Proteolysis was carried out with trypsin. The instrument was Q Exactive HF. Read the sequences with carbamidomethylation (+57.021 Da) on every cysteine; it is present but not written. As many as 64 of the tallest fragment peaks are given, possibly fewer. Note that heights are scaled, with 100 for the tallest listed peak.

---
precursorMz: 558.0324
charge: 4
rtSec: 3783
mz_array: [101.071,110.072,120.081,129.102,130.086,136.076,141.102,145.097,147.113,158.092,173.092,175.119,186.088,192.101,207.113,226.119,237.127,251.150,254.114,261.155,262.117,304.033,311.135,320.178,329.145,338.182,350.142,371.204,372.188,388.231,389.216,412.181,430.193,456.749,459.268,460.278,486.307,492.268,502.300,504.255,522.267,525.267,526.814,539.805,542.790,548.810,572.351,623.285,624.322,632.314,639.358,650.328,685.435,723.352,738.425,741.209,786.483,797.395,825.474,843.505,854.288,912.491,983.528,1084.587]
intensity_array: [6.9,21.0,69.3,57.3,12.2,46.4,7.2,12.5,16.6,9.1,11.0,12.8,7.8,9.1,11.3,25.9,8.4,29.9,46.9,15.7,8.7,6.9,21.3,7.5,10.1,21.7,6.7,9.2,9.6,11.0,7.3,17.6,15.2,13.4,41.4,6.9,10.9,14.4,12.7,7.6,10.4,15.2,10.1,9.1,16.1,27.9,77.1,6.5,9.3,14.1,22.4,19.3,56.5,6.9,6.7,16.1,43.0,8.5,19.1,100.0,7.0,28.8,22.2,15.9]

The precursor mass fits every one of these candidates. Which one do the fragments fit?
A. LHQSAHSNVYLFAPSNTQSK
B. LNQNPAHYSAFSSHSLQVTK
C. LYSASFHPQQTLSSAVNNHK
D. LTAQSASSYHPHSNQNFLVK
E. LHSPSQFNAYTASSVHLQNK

E, LHSPSQFNAYTASSVHLQNK.

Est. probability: 99%
Peak identities: 147.113 y1, 261.155 y2, 389.216 y3, 502.300 y4, 639.358 y5, 320.178 y5^2, 738.425 y6, 912.491 y8, 456.749 y8^2, 983.528 y9, 492.268 y9^2, 1084.587 y10, 542.790 y10^2, 624.322 y11^2, 251.150 b2, 338.182 b3, 522.267 b5, 650.328 b6, 797.395 b7, 129.102 y1-H2O, 130.086 y1-NH3, 371.204 y3-H2O, 372.188 y3-NH3, 504.255 b5-H2O, 632.314 b6-H2O, 101.071 imm(Q), 110.072 imm(H), 120.081 imm(F), 136.076 imm(Y)